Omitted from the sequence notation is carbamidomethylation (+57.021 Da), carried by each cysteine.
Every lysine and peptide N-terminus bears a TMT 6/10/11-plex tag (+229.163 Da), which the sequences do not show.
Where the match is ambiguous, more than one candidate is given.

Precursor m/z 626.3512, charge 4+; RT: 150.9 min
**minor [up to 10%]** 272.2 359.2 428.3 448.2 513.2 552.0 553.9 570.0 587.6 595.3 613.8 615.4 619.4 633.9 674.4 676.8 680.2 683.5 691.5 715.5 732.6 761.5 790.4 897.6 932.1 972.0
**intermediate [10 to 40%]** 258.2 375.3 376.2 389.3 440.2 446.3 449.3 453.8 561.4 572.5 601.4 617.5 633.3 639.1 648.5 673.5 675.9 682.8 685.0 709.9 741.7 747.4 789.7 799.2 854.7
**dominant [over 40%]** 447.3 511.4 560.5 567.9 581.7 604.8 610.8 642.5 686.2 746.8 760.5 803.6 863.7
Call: ESPPHEDLMVQIHSILAK
Probability: 99%
PTMs: only the fixed ones
Chemical formula: C106[13C]8H186N26[15N]2O32S
Share of listed intensity explained: 62%
Backbone bonds with an ion: 16 of 17
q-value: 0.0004
Taxon: Homo sapiens
Observed mass: 2501.376 Da
Fragment matches: 359.2 (b1), 376.2 (y1), 389.3 (b5²⁺), 428.3 (b2-H2O), 446.3 (b2), 447.3 (y2), 448.2 (y2 iso1), 449.3 (y6²⁺), 453.8 (b6²⁺), 511.4 (b7²⁺), 560.5 (y3), 561.4 (y3 iso1), 567.9 (b8²⁺), 581.7 (b13³⁺), 619.4 (y9²⁺), 633.3 (b9²⁺), 673.5 (y4), 674.4 (y4 iso1), 682.8 (b10²⁺), 685.0 (y10²⁺), 686.2 (b16³⁺), 732.6 (y11-H2O²⁺), 741.7 (y11²⁺), 746.8 (b11²⁺), 760.5 (y5), 761.5 (y5 iso1), 799.2 (y12²⁺), 803.6 (b12²⁺), 854.7 (y13-H2O²⁺), 863.7 (y13²⁺), 897.6 (y6), 932.1 (y14²⁺)

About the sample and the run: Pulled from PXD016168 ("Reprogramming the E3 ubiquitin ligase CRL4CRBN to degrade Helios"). Sample: Homo sapiens. Recorded for this sample: run type: fraction series; strain: Jurkat; material: cells; health: T-cell acute lymphoblastic leukemia cell line; time: 4 hours; tmt channels: vehicle (DMSO) x3, ALV1 1 µM, ALV2 1 µM; fraction: 2. Digest: trypsin. Precursors were fragmented using CID; instrument: Orbitrap Fusion Lumos. Fragment tolerance: 0.5 m/z.